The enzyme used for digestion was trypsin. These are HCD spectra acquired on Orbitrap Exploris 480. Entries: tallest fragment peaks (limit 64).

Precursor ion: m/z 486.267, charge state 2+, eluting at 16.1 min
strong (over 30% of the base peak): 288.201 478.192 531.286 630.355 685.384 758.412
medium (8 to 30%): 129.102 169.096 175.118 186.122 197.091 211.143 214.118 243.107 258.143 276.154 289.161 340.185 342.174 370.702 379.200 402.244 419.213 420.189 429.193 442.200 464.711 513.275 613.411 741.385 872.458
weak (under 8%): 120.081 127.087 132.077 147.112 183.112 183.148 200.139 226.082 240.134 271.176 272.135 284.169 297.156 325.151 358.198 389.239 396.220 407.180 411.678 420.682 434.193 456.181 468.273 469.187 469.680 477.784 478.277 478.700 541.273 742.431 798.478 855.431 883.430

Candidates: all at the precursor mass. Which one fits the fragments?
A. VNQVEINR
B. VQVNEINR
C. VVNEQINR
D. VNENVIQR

Answer: A (VNQVEINR). Number of matched b and y ions: 9 for A, 5 for B, 4 for C and 4 for D.

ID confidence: almost certain
Marked peaks:
  175.118 y1
  186.122 a2
  197.091 b2-NH3
  214.118 b2
  272.135 y2-NH3
  289.161 y2
  325.151 b3-NH3
  342.174 b3
  370.702 y6-H2O++
  402.244 y3
  513.275 y4-H2O
  531.286 y4
  630.355 y5
  741.385 y6-NH3
  758.412 y6
  855.431 y7-NH3
  872.458 y7